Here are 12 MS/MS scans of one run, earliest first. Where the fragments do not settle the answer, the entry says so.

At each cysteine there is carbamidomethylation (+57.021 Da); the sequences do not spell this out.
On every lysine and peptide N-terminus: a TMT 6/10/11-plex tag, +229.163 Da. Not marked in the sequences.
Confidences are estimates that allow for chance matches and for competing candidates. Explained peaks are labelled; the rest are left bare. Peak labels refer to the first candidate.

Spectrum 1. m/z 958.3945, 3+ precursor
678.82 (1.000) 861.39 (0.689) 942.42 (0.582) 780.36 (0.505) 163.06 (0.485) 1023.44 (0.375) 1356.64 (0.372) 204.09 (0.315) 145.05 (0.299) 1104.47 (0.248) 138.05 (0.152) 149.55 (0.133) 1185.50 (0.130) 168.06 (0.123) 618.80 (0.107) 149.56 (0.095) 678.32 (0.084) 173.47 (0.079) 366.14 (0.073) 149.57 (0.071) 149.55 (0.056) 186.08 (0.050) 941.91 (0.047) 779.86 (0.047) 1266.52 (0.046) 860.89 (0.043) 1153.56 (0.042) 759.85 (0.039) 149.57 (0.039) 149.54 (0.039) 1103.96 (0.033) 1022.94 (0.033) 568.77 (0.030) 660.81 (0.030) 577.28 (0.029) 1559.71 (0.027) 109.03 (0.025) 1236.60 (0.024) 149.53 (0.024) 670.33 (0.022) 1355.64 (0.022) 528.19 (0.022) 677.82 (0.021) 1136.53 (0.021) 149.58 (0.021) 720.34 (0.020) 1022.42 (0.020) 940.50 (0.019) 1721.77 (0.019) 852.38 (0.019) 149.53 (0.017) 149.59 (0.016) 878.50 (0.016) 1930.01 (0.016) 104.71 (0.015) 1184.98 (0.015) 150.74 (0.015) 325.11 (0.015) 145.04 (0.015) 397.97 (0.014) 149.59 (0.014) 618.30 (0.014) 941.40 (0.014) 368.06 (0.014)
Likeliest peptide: not identified

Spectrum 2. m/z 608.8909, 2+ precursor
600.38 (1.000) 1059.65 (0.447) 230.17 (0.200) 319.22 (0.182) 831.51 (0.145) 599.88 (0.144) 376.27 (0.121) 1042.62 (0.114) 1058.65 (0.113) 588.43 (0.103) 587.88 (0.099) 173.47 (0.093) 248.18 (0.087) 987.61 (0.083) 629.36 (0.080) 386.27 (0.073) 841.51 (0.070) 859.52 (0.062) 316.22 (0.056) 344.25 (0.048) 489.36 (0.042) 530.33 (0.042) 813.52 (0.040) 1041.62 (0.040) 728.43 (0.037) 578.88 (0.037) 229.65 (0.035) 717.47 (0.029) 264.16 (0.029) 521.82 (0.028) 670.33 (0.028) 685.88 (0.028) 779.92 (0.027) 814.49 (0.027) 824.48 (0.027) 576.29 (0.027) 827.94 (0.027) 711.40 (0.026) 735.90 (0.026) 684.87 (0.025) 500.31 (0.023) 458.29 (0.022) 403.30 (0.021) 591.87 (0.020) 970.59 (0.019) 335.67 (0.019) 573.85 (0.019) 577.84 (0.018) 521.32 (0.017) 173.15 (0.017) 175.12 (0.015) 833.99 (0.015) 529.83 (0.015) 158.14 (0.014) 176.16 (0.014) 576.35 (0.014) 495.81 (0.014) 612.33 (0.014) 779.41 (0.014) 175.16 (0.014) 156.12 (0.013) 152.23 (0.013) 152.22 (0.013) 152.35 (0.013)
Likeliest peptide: not identified

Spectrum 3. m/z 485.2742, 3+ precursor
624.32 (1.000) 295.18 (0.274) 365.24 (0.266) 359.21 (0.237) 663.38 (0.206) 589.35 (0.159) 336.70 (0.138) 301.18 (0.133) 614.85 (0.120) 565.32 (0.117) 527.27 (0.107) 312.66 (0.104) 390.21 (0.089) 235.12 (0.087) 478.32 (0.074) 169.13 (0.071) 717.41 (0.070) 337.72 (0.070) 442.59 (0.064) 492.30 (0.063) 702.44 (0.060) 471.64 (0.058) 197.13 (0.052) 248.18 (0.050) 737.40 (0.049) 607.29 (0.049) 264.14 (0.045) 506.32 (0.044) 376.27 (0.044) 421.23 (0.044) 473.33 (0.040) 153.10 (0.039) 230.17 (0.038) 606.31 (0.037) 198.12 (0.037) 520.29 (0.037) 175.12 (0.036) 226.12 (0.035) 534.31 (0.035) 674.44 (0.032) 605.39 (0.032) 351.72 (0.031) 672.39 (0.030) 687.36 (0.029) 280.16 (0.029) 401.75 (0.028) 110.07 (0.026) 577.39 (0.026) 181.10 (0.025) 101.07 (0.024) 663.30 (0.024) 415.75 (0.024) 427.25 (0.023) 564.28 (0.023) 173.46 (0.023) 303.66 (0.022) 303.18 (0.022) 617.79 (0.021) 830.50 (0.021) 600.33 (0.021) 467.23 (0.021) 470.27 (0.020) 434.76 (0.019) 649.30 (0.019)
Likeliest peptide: unassigned

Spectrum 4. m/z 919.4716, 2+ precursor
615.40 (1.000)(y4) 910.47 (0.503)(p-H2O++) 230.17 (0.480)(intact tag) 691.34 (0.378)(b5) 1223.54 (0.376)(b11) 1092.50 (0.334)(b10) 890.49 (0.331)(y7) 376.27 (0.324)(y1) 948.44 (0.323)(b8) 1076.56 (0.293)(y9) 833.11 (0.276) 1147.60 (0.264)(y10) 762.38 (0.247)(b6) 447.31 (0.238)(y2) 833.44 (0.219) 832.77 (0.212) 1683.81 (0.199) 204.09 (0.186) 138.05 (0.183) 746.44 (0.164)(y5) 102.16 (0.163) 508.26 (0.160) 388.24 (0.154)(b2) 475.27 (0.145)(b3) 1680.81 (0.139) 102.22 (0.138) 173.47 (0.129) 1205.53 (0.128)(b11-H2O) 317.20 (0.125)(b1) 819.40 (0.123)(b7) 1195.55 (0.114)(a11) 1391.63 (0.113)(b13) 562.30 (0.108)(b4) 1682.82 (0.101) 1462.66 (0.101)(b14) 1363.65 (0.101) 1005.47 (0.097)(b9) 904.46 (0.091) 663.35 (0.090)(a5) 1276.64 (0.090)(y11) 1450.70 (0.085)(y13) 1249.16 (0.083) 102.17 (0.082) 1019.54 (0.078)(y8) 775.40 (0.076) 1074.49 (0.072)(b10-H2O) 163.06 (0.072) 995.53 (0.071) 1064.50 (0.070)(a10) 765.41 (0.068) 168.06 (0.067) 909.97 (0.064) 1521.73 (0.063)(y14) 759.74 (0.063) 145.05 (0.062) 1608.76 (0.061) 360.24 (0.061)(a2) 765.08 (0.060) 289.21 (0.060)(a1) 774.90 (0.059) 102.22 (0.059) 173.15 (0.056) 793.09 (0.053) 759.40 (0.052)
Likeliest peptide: SASSEAGEGSMPAAK, good

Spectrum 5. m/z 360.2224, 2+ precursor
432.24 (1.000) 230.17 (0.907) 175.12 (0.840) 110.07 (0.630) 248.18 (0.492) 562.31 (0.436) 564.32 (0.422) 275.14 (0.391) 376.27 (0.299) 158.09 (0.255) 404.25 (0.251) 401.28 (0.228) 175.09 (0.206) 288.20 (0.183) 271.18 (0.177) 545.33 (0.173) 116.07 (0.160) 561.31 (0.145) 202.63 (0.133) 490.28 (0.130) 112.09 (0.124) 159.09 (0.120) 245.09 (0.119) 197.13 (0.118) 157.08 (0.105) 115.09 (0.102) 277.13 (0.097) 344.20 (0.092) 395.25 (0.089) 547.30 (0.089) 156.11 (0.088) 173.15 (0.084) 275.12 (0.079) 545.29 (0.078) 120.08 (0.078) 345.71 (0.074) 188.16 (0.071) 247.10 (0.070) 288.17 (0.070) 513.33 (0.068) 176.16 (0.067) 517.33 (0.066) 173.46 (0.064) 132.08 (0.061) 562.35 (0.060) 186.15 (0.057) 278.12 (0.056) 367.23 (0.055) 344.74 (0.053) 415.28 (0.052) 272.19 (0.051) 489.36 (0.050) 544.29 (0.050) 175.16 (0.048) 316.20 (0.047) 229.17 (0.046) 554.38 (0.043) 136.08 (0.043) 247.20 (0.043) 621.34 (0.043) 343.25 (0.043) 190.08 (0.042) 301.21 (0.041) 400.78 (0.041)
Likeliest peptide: unknown

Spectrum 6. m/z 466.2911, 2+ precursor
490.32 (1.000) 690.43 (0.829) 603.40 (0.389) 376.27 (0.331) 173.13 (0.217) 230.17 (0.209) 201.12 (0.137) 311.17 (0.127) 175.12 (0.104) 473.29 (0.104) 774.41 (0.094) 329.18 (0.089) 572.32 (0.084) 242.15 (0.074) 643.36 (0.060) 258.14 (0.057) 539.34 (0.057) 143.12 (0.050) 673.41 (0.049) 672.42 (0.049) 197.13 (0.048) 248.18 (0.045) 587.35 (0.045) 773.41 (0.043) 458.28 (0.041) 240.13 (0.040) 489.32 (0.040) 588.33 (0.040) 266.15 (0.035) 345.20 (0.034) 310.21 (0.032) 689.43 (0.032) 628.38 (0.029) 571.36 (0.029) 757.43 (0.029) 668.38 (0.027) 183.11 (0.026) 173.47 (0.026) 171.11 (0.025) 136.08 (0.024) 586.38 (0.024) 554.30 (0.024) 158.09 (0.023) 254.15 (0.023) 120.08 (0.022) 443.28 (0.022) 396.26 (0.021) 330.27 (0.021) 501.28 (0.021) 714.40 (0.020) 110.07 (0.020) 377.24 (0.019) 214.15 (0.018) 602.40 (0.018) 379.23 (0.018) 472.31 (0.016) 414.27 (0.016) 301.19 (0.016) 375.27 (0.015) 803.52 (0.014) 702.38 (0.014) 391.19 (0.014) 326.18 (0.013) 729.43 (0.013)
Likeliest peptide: unknown

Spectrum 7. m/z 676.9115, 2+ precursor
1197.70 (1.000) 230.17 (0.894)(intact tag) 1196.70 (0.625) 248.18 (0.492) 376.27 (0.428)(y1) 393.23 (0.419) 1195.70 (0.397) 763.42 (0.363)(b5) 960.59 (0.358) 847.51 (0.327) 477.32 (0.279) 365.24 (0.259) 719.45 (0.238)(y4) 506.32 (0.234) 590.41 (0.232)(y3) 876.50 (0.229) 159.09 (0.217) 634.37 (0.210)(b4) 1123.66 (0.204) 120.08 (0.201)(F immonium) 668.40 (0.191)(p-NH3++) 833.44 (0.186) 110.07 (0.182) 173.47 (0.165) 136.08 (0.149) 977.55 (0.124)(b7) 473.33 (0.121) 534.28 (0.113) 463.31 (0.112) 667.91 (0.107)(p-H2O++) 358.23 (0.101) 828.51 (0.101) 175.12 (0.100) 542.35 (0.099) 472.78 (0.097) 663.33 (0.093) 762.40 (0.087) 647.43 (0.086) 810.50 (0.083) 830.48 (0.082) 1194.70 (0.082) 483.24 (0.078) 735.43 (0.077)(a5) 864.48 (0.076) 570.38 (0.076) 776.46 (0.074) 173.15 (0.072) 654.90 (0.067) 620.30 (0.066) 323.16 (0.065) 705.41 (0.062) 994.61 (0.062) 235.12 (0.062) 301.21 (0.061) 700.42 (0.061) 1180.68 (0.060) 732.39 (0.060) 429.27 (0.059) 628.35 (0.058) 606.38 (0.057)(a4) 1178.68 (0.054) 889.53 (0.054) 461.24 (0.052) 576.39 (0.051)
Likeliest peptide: LFSGETLK, speculative; or LFSGELTK, speculative
Two adjacent residues could be the other way round.

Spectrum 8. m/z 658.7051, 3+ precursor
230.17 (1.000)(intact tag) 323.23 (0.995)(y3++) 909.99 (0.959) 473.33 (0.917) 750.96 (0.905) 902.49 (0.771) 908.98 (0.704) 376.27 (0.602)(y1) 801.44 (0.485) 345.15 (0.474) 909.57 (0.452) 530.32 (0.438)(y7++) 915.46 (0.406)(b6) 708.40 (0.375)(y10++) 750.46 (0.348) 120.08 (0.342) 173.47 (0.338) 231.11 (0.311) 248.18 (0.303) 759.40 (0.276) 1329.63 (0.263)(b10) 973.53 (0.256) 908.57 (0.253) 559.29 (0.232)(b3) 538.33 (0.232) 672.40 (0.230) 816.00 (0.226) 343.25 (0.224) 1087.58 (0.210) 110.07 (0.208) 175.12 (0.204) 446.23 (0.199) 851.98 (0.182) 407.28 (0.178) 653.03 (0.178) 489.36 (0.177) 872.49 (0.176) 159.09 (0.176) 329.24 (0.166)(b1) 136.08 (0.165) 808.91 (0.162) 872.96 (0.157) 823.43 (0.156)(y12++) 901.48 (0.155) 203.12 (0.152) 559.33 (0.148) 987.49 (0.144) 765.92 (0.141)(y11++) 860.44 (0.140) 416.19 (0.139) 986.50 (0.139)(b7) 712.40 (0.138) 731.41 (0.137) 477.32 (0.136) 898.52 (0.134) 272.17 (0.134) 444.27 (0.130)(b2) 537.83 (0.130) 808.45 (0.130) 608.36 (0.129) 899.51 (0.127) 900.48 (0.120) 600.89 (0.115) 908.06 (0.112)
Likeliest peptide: VDDLQDAVEDLRK, tentative

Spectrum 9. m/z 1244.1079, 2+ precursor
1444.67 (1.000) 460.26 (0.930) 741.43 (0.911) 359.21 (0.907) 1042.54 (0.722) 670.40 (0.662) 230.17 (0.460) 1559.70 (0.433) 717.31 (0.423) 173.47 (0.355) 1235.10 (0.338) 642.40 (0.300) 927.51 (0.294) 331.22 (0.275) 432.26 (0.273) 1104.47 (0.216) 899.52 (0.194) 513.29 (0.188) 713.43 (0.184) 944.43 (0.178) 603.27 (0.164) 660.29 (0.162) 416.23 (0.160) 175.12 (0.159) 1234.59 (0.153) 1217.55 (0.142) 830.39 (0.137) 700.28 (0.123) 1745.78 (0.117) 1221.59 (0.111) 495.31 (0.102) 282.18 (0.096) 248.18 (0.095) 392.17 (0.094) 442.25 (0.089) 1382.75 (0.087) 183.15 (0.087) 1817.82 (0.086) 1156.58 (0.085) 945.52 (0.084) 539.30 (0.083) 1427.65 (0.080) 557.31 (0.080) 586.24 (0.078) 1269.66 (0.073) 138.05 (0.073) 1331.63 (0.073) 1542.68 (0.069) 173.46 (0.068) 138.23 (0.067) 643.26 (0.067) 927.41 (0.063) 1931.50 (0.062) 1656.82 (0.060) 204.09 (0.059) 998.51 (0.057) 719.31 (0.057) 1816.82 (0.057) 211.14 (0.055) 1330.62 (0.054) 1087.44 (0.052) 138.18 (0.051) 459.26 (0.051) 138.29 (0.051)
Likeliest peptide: unassigned

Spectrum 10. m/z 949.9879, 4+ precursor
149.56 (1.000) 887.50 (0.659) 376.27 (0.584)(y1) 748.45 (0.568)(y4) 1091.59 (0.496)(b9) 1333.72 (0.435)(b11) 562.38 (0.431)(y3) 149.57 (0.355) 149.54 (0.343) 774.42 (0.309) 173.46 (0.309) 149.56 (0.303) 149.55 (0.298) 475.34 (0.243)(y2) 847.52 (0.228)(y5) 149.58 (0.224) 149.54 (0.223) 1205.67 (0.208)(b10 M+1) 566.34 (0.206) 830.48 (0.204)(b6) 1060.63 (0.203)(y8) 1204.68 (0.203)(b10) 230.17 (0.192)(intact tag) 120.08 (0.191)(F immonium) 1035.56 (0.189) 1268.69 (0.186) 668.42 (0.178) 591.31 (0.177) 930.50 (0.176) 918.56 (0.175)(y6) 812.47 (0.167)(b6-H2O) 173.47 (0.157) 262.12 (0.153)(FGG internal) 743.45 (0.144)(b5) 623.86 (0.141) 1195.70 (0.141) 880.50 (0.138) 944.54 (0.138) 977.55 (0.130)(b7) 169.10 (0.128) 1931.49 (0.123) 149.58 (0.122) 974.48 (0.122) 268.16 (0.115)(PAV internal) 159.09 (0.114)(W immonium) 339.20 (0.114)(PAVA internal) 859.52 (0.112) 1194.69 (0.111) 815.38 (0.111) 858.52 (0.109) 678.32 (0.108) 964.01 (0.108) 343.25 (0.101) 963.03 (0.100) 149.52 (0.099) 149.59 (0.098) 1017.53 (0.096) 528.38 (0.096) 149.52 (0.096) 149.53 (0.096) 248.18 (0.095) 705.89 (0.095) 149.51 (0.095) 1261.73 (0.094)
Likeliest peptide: AIISESFGGIEPAVAMECTGAESSIAAAVWSVK, good

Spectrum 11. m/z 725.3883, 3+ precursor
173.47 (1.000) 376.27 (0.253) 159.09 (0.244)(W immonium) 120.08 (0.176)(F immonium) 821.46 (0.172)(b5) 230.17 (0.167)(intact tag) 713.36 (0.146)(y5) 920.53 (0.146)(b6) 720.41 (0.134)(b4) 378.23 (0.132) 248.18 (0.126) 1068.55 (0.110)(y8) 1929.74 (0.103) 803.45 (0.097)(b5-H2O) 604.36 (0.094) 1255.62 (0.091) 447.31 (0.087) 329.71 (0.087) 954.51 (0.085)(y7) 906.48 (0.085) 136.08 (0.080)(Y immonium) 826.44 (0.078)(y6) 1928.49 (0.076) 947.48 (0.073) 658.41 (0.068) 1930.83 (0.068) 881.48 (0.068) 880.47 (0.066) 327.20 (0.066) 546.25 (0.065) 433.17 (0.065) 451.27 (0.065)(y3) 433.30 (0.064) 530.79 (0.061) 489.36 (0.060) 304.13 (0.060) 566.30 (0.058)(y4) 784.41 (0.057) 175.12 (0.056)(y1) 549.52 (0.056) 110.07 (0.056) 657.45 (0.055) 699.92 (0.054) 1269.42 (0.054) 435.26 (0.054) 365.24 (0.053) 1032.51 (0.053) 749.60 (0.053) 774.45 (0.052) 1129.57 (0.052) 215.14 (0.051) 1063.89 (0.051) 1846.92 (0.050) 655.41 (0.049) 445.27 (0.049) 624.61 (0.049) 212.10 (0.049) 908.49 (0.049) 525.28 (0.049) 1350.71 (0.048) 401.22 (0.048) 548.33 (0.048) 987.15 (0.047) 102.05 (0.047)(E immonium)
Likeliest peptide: FLTETVWNQLFDIYR, firm

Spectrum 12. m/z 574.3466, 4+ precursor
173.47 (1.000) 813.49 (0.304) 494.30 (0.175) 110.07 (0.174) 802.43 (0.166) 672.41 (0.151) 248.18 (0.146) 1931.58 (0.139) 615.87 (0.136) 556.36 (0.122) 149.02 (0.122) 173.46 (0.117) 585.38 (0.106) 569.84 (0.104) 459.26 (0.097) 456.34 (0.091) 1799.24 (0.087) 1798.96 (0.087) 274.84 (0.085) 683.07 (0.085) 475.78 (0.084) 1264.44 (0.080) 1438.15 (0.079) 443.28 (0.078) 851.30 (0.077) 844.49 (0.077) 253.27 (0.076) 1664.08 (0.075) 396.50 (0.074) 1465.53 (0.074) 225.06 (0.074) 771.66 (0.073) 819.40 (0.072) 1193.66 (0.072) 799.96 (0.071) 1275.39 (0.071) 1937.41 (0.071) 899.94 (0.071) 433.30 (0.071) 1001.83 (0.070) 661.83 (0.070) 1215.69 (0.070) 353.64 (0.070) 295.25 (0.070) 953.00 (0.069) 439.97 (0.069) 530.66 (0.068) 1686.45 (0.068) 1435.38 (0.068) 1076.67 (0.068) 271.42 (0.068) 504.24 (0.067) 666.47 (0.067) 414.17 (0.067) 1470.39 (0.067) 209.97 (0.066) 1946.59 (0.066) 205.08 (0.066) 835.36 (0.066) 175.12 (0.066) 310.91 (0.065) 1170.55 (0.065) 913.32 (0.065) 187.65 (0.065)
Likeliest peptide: no peptide assigned

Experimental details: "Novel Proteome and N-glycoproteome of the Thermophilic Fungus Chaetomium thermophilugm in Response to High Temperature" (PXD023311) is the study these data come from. The sample analysed here came from Thermochaetoides thermophila. The sample: strain: CGMCC 3.17990; material: mycelium; medium: CCM medium; time: 3 days growth; temperature: 30, 50 and 55 °C mixed in one TMT set; fraction: 8. Protease used: trypsin. The mass spectrometer used was Q Exactive Plus, with HCD as the fragmentation method.